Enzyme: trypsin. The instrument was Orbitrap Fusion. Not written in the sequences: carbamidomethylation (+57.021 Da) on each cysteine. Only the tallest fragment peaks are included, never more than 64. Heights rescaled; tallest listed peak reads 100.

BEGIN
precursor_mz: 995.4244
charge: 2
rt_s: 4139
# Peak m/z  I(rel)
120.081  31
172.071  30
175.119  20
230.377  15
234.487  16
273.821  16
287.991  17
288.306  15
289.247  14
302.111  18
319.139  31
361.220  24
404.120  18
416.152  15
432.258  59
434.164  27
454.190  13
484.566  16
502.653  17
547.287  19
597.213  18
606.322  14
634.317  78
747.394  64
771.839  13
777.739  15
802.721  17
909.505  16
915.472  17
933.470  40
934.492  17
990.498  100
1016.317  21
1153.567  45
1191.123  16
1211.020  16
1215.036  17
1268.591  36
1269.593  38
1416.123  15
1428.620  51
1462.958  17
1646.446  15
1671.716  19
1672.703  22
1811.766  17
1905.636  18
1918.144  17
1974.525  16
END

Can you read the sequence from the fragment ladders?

For the precursor at m/z 995.4244 in charge state 2+, the neutral mass is 1988.834 Da.

Reading from the C-terminal end, the y series starts at water plus a proton (19.018):
y1 175.119: +156.101 = R
y3 361.220: +186.101 = perhaps S + V (order unknown)
y4 432.258: +71.038 = A
y5 547.287: +115.029 = D
y6 634.317: +87.030 = S
y7 747.394: +113.077 = L/I
y8 933.470: +186.076 = W
y9 990.498: +57.028 = G
y10 1153.567: +163.069 = Y
y11 1268.591: +115.024 = D
y12 1428.620: +160.029 = C(+57.02)
y14 1671.716: +243.096 = perhaps D + Q, or E + N, or G + W (order unknown)
The whole peptide (MH+) lies 318.13 above the last y ion, matching residues left unassigned

Reading from the N-terminal end, the b series starts at a proton (1.007):
b2 172.071: +171.064 = perhaps G + N (order unknown)
b3 319.139: +147.068 = F
b4 434.164: +115.025 = D

The complement of y 1428.620 lies 128.06 from b 434.164: Q

Sequence with mass gaps: (171.064 Da)FDQCDYGWLSDA(186.101 Da)R. L stands for leucine or isoleucine, which have the same mass.

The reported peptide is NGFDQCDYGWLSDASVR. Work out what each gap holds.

The gap of 171.064 is NG, calculated 171.064.
The gap of 186.101 is SV, calculated 186.100.
Peptide mass: 1988.832 Da (calculated).

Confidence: 99%
Assignments:
- 990.498: y9
- 634.317: y6
- 747.394: y7
- 432.258: y4
- 1428.620: y12
- 1153.567: y10
- 933.470: y8
- 1269.593: y11 isotope
- 1268.591: y11
- 319.139: b3
- 120.081: F immonium
- 172.071: b2
- 434.164: b4
- 361.220: y3
- 175.119: y1
- 1671.716: y14
- 547.287: y5
- 404.120: int(DQC)
- 302.111: b3-NH3
- 915.472: y8-H2O
- 416.152: b4-H2O